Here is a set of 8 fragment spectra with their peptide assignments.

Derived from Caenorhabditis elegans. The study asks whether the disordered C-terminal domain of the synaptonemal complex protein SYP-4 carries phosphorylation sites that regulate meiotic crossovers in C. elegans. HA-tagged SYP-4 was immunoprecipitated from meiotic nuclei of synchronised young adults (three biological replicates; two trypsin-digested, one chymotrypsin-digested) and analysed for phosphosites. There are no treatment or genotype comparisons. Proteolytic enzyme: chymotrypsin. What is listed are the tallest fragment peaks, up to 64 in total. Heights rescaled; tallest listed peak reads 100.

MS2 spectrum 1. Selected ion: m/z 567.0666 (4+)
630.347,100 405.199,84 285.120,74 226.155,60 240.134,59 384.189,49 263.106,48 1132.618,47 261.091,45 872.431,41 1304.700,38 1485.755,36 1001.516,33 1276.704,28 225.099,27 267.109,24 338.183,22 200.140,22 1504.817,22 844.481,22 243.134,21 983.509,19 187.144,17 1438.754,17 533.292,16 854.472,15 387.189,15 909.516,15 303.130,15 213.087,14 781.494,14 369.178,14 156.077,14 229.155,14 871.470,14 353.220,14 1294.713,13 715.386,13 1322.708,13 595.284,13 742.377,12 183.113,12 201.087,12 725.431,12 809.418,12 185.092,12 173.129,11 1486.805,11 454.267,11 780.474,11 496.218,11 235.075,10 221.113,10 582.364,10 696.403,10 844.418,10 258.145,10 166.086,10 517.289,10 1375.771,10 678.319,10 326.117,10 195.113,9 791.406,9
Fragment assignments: 221.113 y2; 405.199 y4; 533.292 y5; 630.347 y6; 844.481 y8; 1438.754 y13; 258.145 b2; 1322.708 b11; 387.189 y4-H2O; 240.134 b2-H2O; 353.220 b3-H2O; 454.267 b4-H2O; 582.364 b5-H2O; 696.403 b6-H2O; 1304.700 b11-H2O; 1504.817 b13-H2O; 1294.713 a11; 338.183 int(HVT); 496.218 int(TQEH)
Best match: EKITKNITQEHVTLPKPSTT
Confidence: good
Calculated monoisotopic mass: 2264.2376 Da | Precursor mass error: -0.1 ppm | Bond coverage: 8 of 19 | Measured neutral mass: 2264.237 Da

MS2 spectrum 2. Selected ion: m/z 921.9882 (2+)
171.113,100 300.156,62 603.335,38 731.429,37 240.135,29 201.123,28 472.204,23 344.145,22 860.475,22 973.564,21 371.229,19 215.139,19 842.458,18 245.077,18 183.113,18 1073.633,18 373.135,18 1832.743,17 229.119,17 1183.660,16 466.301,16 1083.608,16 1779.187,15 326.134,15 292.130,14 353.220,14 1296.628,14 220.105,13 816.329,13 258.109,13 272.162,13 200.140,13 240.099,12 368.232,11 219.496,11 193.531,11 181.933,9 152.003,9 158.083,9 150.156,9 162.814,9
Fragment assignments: 603.335 y5; 731.429 y6; 860.475 y7; 973.564 y8; 171.113 b2; 300.156 b3; 229.119 y2-H2O; 344.145 y3-H2O; 842.458 y7-H2O; 1183.660 y10-NH3; 272.162 a3; 240.099 int(EQ-H2O); 245.077 int(DE); 258.109 int(EQ); 353.220 int(IEK-H2O); 371.229 int(IEK); 373.135 int(DEQ); 472.204 int(VDEQ)
Best match: AVEVDEQVIEKKLDDL
Confidence: good
Calculated monoisotopic mass: 1841.9622 Da | Precursor mass error: -0.2 ppm | Bond coverage: 6 of 15 | Measured neutral mass: 1841.962 Da

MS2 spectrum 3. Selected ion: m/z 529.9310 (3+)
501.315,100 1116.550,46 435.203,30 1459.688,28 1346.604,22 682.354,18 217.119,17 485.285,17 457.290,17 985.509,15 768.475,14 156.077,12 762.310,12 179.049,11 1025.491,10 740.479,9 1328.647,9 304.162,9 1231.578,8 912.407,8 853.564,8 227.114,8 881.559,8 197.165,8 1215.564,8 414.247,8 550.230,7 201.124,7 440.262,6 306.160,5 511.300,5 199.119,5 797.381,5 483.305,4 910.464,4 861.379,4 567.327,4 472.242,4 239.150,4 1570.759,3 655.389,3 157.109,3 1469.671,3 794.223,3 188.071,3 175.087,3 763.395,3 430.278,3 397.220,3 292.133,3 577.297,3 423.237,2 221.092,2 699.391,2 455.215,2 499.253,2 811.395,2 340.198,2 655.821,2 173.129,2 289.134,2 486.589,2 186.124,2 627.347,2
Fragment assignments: 306.160 y2; 435.203 y3; 550.230 y4; 762.310 y6; 861.379 y7; 1116.550 y9; 1231.578 y10; 1346.604 y11; 1459.688 y12; 472.242 b4; 577.297 b10 2+; 289.134 y2-NH3; 455.215 b4-NH3
Best match: KIDDVRVPDDERM
Confidence: firm
Calculated monoisotopic mass: 1586.7723 Da | Precursor mass error: -0.7 ppm | Bond coverage: 9 of 12 | Measured neutral mass: 1586.771 Da

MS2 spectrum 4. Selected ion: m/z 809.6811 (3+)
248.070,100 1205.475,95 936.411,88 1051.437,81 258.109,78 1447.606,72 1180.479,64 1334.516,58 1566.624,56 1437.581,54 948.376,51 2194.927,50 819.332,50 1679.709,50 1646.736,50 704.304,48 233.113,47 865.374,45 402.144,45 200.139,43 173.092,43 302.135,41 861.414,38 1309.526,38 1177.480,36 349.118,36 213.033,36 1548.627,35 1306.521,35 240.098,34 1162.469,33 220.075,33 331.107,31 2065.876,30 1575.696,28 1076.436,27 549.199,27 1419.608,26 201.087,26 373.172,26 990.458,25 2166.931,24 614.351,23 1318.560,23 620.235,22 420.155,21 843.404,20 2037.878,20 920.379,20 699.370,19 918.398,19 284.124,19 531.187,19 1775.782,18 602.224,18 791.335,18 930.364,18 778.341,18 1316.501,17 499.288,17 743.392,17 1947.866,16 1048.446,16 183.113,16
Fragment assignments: 233.113 y2; 778.341 y6; 865.374 y7; 936.411 y8; 1051.437 y9; 1180.479 y10; 1309.526 y11; 1437.581 y13; 1566.624 y14; 1679.709 y15; 248.070 b2; 349.118 b3; 420.155 b4; 549.199 b5; 620.235 b6; 861.414 b8; 990.458 b9; 2065.876 b19; 2194.927 b20; 918.398 y8-H2O; 1162.469 y10-H2O; 1548.627 y14-H2O; 331.107 b3-H2O; 402.144 b4-H2O; 531.187 b5-H2O; 602.224 b6-H2O; 843.404 b8-H2O; 220.075 a2; 2037.878 a19; 2166.931 a20; 173.092 int(TA); 200.139 int(AK); 201.087 int(AE); 240.098 int(EGA-H2O); 258.109 int(EGA); 284.124 int(TAE-H2O); 302.135 int(TAE); 373.172 int(TAEA)
Best match: SC(+57.02)TAEAKIEGAEEDASRMEEVD
Confidence: firm
Calculated monoisotopic mass: 2426.0213 Da | Precursor mass error: +0.1 ppm | Bond coverage: 16 of 21 | Measured neutral mass: 2426.021 Da

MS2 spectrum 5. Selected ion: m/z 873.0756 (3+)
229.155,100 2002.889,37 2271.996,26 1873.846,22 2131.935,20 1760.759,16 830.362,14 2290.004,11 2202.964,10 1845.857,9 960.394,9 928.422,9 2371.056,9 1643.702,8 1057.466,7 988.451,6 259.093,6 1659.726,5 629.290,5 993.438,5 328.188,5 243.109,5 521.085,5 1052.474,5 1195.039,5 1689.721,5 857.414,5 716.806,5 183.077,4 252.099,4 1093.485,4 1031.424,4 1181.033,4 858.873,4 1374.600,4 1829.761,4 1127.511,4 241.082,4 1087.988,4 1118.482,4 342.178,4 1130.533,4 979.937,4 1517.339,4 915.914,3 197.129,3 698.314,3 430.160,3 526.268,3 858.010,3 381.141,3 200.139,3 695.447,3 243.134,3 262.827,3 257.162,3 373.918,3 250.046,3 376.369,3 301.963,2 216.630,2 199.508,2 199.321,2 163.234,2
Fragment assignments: 229.155 y2; 1052.474 y19 2+; 1181.033 y22 2+; 200.139 b2; 257.162 b3; 629.290 b7; 960.394 b10; 1659.726 b16; 830.362 b16 2+; 1760.759 b17; 1873.846 b18; 2002.889 b19; 2131.935 b20; 2202.964 b21; 2290.004 b22; 1195.039 b23 2+; 698.314 b8-H2O; 928.422 b18-H2O 2+; 993.438 b19-NH3 2+; 1057.466 b20-H2O 2+; 1093.485 b21-NH3 2+; 2271.996 b22-H2O; 2371.056 b23-H2O; 1845.857 a18; 197.129 int(VP); 241.082 int(EE-H2O); 243.134 int(IE); 259.093 int(EE)
Best match: KAGGEADSEDEADRIDTIEEASVPL
Confidence: firm
Calculated monoisotopic mass: 2616.2039 Da | Precursor mass error: +0.4 ppm | Bond coverage: 13 of 24 | Measured neutral mass: 2616.205 Da

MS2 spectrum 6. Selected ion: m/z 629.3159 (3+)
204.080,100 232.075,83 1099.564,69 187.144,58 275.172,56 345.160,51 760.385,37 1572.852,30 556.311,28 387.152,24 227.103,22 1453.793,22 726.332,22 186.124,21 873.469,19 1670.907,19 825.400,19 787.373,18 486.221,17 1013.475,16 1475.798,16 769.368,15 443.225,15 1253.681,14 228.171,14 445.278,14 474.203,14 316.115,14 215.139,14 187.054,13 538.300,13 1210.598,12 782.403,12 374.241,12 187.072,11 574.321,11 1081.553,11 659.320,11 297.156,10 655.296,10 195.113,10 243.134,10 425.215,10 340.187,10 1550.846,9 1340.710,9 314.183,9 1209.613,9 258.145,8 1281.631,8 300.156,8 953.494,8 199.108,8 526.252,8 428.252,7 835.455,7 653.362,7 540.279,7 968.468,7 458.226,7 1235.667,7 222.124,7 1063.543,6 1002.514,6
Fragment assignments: 275.172 y2; 374.241 y3; 445.278 y4; 574.321 y5; 760.385 y7; 873.469 y8; 1002.514 y9; 1099.564 y10; 232.075 b2; 345.160 b3; 474.203 b4; 659.320 b6; 787.373 b7; 1013.475 b9; 258.145 y2-NH3; 428.252 y4-NH3; 556.311 y5-H2O; 1081.553 y10-H2O; 1209.613 y11-H2O; 1210.598 y11-NH3; 769.368 b7-H2O; 204.080 a2; 186.124 int(GK); 187.072 int(EG); 199.108 int(PE-CO); 215.139 int(LE-CO); 227.103 int(PE); 228.171 int(VK); 243.134 int(LE); 300.156 int(LEG); 314.183 int(GKQ); 316.115 int(GEE); 340.187 int(PEI); 387.152 int(GEEA); 443.225 int(EGKQ); 526.252 int(PEIGE); 655.296 int(PEIGEE)
Best match: C(+57.02)ALEGKQPEIGEEAVKQ
Confidence: firm
Calculated monoisotopic mass: 1884.9251 Da | Precursor mass error: +0.4 ppm | Bond coverage: 12 of 16 | Measured neutral mass: 1884.926 Da

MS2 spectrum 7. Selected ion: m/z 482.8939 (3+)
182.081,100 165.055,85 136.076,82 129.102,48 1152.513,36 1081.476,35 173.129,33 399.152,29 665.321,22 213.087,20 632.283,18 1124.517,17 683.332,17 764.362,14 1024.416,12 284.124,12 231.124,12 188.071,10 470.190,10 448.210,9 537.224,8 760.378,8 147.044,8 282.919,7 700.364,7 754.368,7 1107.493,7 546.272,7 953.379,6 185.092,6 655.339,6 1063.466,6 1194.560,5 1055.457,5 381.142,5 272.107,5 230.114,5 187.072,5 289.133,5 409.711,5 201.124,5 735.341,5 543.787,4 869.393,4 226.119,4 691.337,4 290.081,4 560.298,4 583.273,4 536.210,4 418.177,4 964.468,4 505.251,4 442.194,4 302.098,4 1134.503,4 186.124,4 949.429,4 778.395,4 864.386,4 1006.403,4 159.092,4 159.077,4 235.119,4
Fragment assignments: 182.081 y1; 289.133 b2; 418.177 b3; 546.272 b4; 683.332 b5; 448.210 b7 2+; 1081.476 b9; 1152.513 b10; 272.107 b2-NH3; 665.321 b5-H2O; 949.429 b8-NH3; 1063.466 b9-H2O; 1134.503 b10-H2O; 655.339 a5; 1124.517 a10; 159.077 int(DA-CO); 185.092 int(PD-CO); 187.072 int(DA); 213.087 int(PD); 235.119 int(HP); 284.124 int(PDA); 290.081 int(C(+57.02)E); 302.098 int(DAD); 399.152 int(PDAD); 470.190 int(PDADA); 583.273 int(PDADAL); 136.076 Y immonium
Best match: KC(+57.02)EKHPDADALY
Confidence: firm
Calculated monoisotopic mass: 1445.6609 Da | Precursor mass error: -0.7 ppm | Bond coverage: 8 of 11 | Measured neutral mass: 1445.660 Da

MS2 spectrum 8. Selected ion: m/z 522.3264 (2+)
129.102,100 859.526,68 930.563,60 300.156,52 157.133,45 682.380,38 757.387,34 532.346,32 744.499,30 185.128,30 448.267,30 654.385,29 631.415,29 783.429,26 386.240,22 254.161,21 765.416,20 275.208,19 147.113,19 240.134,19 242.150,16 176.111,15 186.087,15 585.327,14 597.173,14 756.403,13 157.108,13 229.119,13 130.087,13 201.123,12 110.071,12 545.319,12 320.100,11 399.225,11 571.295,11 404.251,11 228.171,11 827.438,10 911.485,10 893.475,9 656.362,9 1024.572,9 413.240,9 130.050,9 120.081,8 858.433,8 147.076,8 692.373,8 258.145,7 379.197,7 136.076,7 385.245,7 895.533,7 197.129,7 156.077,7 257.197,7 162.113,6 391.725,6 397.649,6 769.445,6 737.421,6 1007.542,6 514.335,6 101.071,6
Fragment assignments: 147.113 y1; 275.208 y2; 404.251 y3; 532.346 y4; 631.415 y5; 744.499 y6; 859.526 y7; 930.563 y8; 185.128 b2; 300.156 b3; 413.240 b4; 769.445 b7; 129.102 y1-H2O; 130.087 y1-NH3; 257.197 y2-H2O; 386.240 y3-H2O; 514.335 y4-H2O; 157.133 a2; 385.245 a4; 399.225 int(ADLV)
Best match: LADLVKEKK
Confidence: firm
Calculated monoisotopic mass: 1042.6386 Da | Precursor mass error: -0.4 ppm | Bond coverage: 8 of 8 | Measured neutral mass: 1042.638 Da